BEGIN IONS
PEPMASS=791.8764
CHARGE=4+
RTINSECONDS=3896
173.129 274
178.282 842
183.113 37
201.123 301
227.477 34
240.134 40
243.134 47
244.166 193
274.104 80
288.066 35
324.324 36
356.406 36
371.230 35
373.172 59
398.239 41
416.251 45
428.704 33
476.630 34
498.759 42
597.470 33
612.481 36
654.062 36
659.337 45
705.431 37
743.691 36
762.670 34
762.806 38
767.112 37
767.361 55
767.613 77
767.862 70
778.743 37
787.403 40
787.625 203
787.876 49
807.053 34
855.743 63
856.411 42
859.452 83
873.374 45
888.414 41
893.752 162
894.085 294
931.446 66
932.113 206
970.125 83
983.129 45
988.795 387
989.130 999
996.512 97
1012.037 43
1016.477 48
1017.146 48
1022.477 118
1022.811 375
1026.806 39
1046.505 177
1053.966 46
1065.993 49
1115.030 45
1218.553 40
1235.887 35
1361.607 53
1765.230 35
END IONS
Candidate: VTGDIDFSTHPMLEDYSFLHSIAGDATPK
Conf.: probable, 90%
Molecular formula: C141H210N34O47S | Precursor mass error: -1.4 ppm | Matched intensity: 65% | Bonds covered: 11 of 28 | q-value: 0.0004 | Organism: Bacillus subtilis
Peak annotations: a2+ = 173.129; b2-H2O+ = 183.113; b2+ = 201.123; b3-H2O+ = 240.134; y2+ = 244.166; internal TGD = 274.104; b4+ = 373.172; y4-H2O+ = 398.239; y4+ = 416.251; y10++ = 498.759; y7+ = 659.337; y20+++ = 743.691; y28++++ = 767.112; y28++++ M+1 = 767.361; y28++++ M+2 = 767.613; y28++++ M+3 = 767.862; precursor-NH3++++ = 787.625; precursor-NH3++++ M+1 = 787.876; y9+ = 859.452; y24+++ = 893.752; y24+++ M+1 = 894.085; y25+++ = 931.446; y27+++ = 988.795; y27+++ M+1 = 989.130; y10+ = 996.512; y28+++ = 1022.477; y28+++ M+1 = 1022.811; y19++ = 1046.505; y20++ = 1115.030

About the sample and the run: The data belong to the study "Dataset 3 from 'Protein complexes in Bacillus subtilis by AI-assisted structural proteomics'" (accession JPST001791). Source organism: Bacillus subtilis subsp. subtilis str. 168. Conditions of this sample: strain: 168; material: cells, soluble proteome; treatment: in-cell crosslinking with DSSO; extract: crosslinked peptides enriched by cation exchange and size exclusion chromatography. Protease used: trypsin. Run on Orbitrap Fusion Lumos.